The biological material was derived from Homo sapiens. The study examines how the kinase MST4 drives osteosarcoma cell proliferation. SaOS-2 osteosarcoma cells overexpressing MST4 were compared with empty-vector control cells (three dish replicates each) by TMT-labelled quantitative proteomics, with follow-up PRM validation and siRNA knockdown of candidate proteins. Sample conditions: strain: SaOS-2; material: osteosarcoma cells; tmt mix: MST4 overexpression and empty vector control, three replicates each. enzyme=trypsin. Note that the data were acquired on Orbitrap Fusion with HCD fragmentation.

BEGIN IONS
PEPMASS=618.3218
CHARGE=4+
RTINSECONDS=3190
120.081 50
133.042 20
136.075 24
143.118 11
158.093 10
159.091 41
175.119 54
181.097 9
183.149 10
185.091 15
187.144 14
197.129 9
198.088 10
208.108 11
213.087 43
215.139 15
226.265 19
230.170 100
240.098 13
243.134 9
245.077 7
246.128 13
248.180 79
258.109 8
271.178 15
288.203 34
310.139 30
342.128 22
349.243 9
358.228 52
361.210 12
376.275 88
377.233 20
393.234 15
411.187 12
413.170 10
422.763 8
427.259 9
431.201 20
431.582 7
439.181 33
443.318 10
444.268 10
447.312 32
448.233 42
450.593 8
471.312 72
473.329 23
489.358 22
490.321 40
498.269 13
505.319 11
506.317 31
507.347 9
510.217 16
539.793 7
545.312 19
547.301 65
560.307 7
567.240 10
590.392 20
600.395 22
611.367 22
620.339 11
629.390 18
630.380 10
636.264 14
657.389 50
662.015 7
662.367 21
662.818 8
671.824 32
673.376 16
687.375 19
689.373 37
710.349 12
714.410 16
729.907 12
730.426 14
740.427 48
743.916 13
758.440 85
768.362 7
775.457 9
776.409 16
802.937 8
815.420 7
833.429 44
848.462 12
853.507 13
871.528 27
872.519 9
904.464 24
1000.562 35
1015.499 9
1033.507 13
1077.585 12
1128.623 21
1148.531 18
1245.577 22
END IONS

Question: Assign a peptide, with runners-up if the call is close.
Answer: [TMT6plex]-QIWTLEQPPDEAGSAAVC[Carbamidomethyl]LR, probability 0.99

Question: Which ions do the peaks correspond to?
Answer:
133.042: imm(C(cam))
158.093: y1-NH3
159.091: imm(W)
175.119: y1
185.091: int. PD-CO
187.144: int. TL-CO
197.129: int. TL-H2O
213.087: int. PD
215.139: int. TL
230.170: cleaved tag
240.098: int. EQ-H2O
243.134: int. LE
245.077: int. DE
258.109: int. EQ
271.178: y2-NH3
288.203: y2
310.139: int. PPD
342.128: int. PDE
358.228: b1
439.181: int. PPDE
443.318: a2
448.233: y3
471.312: b2
510.217: int. PPDEA
547.301: y4
567.240: int. PPDEAG
629.390: a3
657.389: b3
662.818: y13-H2O²⁺
671.824: y13²⁺
689.373: y6
740.427: b4-H2O
758.440: b4
776.409: y7
815.420: y8-H2O
833.429: y8
853.507: b5-H2O
871.528: b5
904.464: y9
1000.562: b6
1015.499: y10-H2O
1033.507: y10
1128.623: b7
1148.531: y11
1245.577: y12

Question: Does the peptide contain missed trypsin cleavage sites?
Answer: There are none.